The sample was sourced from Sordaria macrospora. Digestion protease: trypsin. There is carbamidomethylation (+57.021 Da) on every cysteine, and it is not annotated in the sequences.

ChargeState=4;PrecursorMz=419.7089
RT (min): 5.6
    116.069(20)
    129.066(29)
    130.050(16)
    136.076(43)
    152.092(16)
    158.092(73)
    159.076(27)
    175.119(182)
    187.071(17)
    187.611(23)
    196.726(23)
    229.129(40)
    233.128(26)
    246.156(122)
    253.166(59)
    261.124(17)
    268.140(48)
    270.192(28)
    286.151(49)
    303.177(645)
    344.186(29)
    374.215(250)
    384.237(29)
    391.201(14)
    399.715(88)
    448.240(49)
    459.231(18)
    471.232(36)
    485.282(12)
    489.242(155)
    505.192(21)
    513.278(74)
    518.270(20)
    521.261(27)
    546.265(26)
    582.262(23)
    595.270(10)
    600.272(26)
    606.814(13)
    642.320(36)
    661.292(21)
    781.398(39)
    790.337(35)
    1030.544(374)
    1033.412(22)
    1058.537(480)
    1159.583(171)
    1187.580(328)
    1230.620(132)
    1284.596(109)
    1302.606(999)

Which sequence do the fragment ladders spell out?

The precursor sits at m/z 419.7089 with charge 4+, so the neutral mass is 1674.806 Da.

The y-ion series, read from the C-terminus, with a start of 19.018 (water plus a proton):
y1 175.119: +156.101 = R
y2 246.156: +71.037 = A
y3 303.177: +57.021 = G
y4 374.215: +71.038 = A
y5 489.242: +115.027 = D
From the end of the y ladder to the whole peptide (MH+): 1186.57 = an unread stretch

b-ion ladder, read starting at the N-terminus, from a single proton (1.007):
b2 270.192: +269.185 = a gap, perhaps L/I + R
b3 384.237: +114.045 = N
b4 513.278: +129.041 = E
b5 642.320: +129.042 = E
b? 1058.537: +416.217 = an unread stretch
b? 1187.580: +129.043 = E
b? 1302.606: +115.026 = D

Combined: [269.185]NEE[416.217]EDAGAR. These steps give only the mass of each gap.

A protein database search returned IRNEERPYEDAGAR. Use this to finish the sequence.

269.185 Da is IR, whose residues add up to 269.185.
416.217 Da is RPY, whose residues add up to 416.217.
Whole peptide: calculated 1674.807 Da, measured 1674.806.

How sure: very strong
Assigned peaks: 175.119 -> y1 | 246.156 -> y2 | 303.177 -> y3 | 152.092 -> y3^2 | 374.215 -> y4 | 187.611 -> y4^2 | 489.242 -> y5 | 270.192 -> b2 | 384.237 -> b3 | 513.278 -> b4 | 642.320 -> b5 | 399.715 -> b6^2 | 448.240 -> b7^2 | 1058.537 -> b8 | 1187.580 -> b9 | 1302.606 -> b10 | 158.092 -> y1-NH3 | 229.129 -> y2-NH3 | 286.151 -> y3-NH3 | 471.232 -> y5-H2O | 600.272 -> y6-H2O | 253.166 -> b2-NH3 | 781.398 -> b6-NH3 | 391.201 -> b6-NH3^2 | 521.261 -> b8-NH3^2 | 1284.596 -> b10-H2O | 485.282 -> a4 | 1030.544 -> a8 | 1159.583 -> a9 | 129.066 -> internal AG | 159.076 -> internal DA-CO | 187.071 -> internal DA | 233.128 -> internal PY-CO | 261.124 -> internal PY | 505.192 -> internal PYED | 546.265 -> internal ERPY | 136.076 -> immonium Y